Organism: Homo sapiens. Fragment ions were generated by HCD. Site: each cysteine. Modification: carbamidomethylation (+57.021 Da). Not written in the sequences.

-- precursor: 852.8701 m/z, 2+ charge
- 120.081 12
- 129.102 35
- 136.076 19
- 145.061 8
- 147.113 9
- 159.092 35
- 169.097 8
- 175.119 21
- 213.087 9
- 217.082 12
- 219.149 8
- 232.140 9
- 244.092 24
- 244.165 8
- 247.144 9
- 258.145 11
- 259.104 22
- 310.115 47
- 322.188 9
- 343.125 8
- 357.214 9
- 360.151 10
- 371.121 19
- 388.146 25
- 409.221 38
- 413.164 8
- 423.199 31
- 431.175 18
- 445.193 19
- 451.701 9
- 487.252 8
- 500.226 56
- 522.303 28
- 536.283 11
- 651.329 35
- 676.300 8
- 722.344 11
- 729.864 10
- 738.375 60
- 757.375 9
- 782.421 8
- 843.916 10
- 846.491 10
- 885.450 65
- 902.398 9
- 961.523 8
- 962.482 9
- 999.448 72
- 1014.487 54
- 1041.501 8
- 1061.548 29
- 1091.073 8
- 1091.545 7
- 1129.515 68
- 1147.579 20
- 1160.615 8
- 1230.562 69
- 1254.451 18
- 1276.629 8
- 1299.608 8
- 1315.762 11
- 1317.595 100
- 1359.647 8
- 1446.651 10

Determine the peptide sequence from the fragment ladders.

The uncharged mass of the precursor at m/z 852.8701 (2+) is 1703.726 Da.

Starting from water plus a proton (19.018), the y series reads from the C-terminus:
y1 175.119: +156.101 = R
y2 322.188: +147.069 = F
y3 409.221: +87.033 = S
y4 522.303: +113.082 = L/I
y6 738.375: +216.072 = a gap, perhaps D + T, or E + S
y7 885.450: +147.075 = F
y8 1014.487: +129.037 = E
y9 1129.515: +115.028 = D
y10 1230.562: +101.047 = T
y11 1317.595: +87.033 = S
y12 1446.651: +129.056 = E
Intact peptide (MH+) less the final y ion: 258.08 = maybe E + E

b series (read from the N-terminus; start 1.007, a proton):
b2 145.061: +144.054 = a gap, perhaps G + S
b3 259.104: +114.043 = N
b4 388.146: +129.042 = E

Result: {144.054}NESTDEF{216.072}LSFR, incomplete where a mass is shown. Leu and Ile weigh the same, so both are written L.

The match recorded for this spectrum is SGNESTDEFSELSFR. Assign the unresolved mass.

144.054 = SG (calculated 144.053)
216.072 = SE (calculated 216.075)
Peptide mass: 1703.727 Da (calculated).

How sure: 99%
Assigned peaks:
- y11, 1317.595
- y10, 1230.562
- y9, 1129.515
- y7, 885.450
- y6, 738.375
- y8, 1014.487
- y3, 409.221
- y4, 522.303
- b4, 388.146
- NE internal, 244.092
- b3, 259.104
- y1, 175.119
- b4-17, 371.121
- ES internal, 217.082
- F immonium, 120.081
- y12, 1446.651
- a4, 360.151
- y2, 322.188
- b2, 145.061